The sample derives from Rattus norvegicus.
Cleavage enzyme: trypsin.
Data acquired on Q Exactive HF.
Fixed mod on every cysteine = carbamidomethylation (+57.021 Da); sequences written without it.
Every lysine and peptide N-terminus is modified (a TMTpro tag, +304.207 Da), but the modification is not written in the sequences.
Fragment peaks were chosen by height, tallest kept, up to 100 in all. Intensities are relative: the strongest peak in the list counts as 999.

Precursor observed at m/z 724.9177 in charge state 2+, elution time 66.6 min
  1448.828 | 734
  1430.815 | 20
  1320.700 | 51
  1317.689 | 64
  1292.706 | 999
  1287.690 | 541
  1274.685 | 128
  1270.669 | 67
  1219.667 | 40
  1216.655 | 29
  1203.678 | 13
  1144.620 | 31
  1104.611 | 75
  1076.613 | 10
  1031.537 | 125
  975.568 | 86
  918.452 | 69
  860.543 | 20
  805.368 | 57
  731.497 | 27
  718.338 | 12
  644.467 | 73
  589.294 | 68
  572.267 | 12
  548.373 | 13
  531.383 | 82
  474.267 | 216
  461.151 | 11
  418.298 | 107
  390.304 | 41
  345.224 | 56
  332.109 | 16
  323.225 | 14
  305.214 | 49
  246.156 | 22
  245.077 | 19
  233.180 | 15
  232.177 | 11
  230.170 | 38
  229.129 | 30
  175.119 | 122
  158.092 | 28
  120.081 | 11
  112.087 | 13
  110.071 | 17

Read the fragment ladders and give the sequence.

A precursor at m/z 724.9177 with charge 2+ means a neutral mass of 1447.821 Da.

Stepping through the y ions from the C-terminus, beginning from water plus a proton (19.018):
y1 175.119: +156.101 = R
y2 246.156: +71.037 = A
y3 345.224: +99.068 = V
y4 474.267: +129.043 = E
y5 589.294: +115.027 = D
y6 718.338: +129.044 = E
y7 805.368: +87.030 = S
y8 918.452: +113.084 = L/I
y9 1031.537: +113.085 = L/I
Intact peptide (MH+) less the final y ion: 417.29 = L/I with the terminal +304.21

b ladder as read from the N-terminus, with a proton (1.007) as the base:
b1 418.298: +417.291 = L/I with the terminal +304.21
b2 531.383: +113.085 = L/I
b3 644.467: +113.084 = L/I
b4 731.497: +87.030 = S
b5 860.543: +129.046 = E
b6 975.568: +115.025 = D
b7 1104.611: +129.043 = E
b8 1203.678: +99.067 = V
Between the last b ion and the whole peptide (MH+ - H2O): 227.14 = a gap (could be A + R, or L/I + N, or Q + V, in either order)

Matched to LLLSEDEVAR, 1447.821 Da calc. The masses do not tell L from I, so that choice is not read from the ladders.

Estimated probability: 99%
Assignments: y1 = 175.119; y2 = 246.156; y3 = 345.224; y4 = 474.267; y5 = 589.294; y6 = 718.338; y7 = 805.368; y8 = 918.452; y9 = 1031.537; b1 = 418.298; b2 = 531.383; b3 = 644.467; b4 = 731.497; b5 = 860.543; b6 = 975.568; b7 = 1104.611; b8 = 1203.678; y1-NH3 = 158.092; y2-NH3 = 229.129; y5-NH3 = 572.267; a1 = 390.304; a7 = 1076.613; p = 1448.828; int SED = 332.109; int SEDE = 461.151; imm R-NH3 = 112.087; intact tag = 305.214